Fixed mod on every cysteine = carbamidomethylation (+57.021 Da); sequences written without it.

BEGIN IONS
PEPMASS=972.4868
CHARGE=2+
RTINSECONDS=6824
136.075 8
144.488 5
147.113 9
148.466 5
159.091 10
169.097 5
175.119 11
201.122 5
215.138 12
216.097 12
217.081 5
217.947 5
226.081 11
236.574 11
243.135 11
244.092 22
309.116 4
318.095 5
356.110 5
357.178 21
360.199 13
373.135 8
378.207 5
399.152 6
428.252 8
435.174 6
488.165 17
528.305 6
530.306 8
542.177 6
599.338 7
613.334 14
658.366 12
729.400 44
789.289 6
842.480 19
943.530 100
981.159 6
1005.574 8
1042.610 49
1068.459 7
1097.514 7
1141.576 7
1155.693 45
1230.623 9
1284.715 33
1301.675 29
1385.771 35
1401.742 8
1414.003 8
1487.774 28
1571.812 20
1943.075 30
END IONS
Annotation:
  175.12 y1+ +R
  360.20 y3+ +NA
  530.31 y5+ +AV
  658.37 y6+ +Q
  729.40 y7+ +A
  842.48 y8+ +L
  943.53 y9+ +T
  1042.61 y10+ +V
  1155.69 y11+ +L
  1284.72 y12+ +E
  1385.77 y13+ +T
  1571.81 y15+ +DA
  244.09 b2+ +NE
  373.14 b3+ +E
  488.17 b4+ +D
  789.29 b7+ +ATE
  226.08 b2-H2O+
  356.11 b3-NH3+
  542.18 b5-NH3+
  216.10 a2+
  201.12 VT internal
  215.14 TL internal
  243.14 EL internal
Proposed sequence: NEEDATELVTLAQAVNAR - very strong, 99%
Mods: none; Formula: C80H134N24O32; Calculated monoisotopic mass: 1942.9596 Da; Share of listed intensity explained: 64%; From protein: Ubiquitin-like modifier-activating enzyme 1 (Uba1, Q5U300); Location: 351-368; Precursor neutral mass: 1942.959 Da; Residues the ladder does not order: N1-E2, A14-V15, N16-A17

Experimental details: Sample: Rattus norvegicus. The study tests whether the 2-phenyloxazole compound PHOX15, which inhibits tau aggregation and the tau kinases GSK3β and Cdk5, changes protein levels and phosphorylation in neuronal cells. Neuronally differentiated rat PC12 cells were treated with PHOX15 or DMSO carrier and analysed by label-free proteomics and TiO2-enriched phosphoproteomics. Proteolytic enzyme: trypsin. MS instrument: Q Exactive.